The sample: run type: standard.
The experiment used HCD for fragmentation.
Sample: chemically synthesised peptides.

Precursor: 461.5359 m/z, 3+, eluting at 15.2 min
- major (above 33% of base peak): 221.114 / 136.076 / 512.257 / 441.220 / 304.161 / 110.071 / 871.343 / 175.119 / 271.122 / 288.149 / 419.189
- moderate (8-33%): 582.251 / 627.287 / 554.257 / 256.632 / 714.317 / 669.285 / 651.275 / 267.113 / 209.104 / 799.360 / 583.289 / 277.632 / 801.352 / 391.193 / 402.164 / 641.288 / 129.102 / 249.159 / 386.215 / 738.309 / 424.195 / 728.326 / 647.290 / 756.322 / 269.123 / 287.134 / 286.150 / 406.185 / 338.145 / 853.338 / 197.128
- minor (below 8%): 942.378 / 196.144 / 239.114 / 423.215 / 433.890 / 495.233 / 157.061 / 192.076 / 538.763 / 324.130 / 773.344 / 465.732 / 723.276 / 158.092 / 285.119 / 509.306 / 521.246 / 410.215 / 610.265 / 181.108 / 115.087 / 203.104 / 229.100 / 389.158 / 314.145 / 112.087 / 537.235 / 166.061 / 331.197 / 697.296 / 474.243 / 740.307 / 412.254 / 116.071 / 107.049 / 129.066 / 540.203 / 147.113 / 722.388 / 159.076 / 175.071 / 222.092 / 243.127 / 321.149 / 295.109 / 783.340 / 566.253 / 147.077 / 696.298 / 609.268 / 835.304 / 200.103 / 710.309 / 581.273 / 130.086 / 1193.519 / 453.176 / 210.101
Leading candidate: MRMYSSDAHER
Posterior probability: 99%
Monoisotopic mass: 1381.5867 Da | Error: -0.6 ppm | Bond coverage: 9 of 10 | Precursor neutral mass: 1381.586 Da
What each peak is: 221.114: y3^2, 136.076: imm. Y, 512.257: y4, 441.220: y3, 304.161: y2, 110.071: imm. H, 871.343: b7, 175.119: y1, 271.122: b2-NH3, 288.149: b2, 419.189: b3, 582.251: b4, 627.287: y5, 554.257: a4, 256.632: y4^2, 714.317: y6, 669.285: b5, 651.275: b5-H2O, 209.104: AH internal, 801.352: y7, 391.193: a3, 402.164: b3-NH3, 641.288: a5, 738.309: b6-H2O, 424.195: y3-NH3, 728.326: a6, 756.322: b6, 287.134: y2-NH3, 286.150: y2-H2O, 338.145: AHE internal, 853.338: b7-H2O, 942.378: b8, 495.233: y4-NH3, 157.061: SS-H2O internal, 324.130: DAH internal, 158.092: y1-NH3, 181.108: AH-CO internal, 314.145: y5^2, 112.087: imm. R-NH3, 697.296: y6-NH3, 175.071: SS internal, 295.109: MY internal, 783.340: y7-H2O, 147.077: SS-CO internal, 609.268: y5-H2O, 453.176: DAHE internal